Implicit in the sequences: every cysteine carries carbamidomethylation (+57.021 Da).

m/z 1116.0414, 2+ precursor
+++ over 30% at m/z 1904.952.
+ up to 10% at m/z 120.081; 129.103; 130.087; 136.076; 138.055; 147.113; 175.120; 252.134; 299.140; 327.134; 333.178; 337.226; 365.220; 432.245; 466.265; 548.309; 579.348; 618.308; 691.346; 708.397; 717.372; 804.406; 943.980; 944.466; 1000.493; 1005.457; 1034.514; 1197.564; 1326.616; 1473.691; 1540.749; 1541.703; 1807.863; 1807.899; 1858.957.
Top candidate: YYPPGITLEYETSVGEVGEK
Confidence: secure
Chemical formula: C102H151N21O35; Cleavages seen: 12 of 19; Source protein: Dynein assembly factor with WD repeat domains 1 (Tb08.29H22.320, Q57W14); Protein's organism: Trypanosoma brucei; Measured neutral mass: 2230.068 Da; Residues the ladder does not order: P4-I6, T7-E9, G15-E16, G18-E19
Peak annotations: 129.103 y1-H2O; 130.087 y1-NH3; 136.076 Y immonium; 147.113 y1; 252.134 int. PPG; 299.140 a2; 327.134 b2; 333.178 y3; 365.220 int. PPGI; 432.245 y4; 466.265 int. PPGIT; 579.348 int. PPGITL; 618.308 y6; 691.346 b6; 717.372 y7; 804.406 y8; 943.980 y18-H2O++; 944.466 y18-NH3++; 1034.514 b9; 1197.564 b10; 1326.616 b11; 1540.749 y14; 1807.899 y17; 1904.952 y18

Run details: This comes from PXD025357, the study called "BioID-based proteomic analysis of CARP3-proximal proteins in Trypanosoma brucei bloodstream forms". Material from Trypanosoma brucei was analysed. Sample conditions: material: cells; time: bloodstream form. Proteins were digested with trypsin. Analysis was carried out on Q Exactive. The peak lists were processed by MaxQuant, which moves fragments of known charge to their 1+ m/z.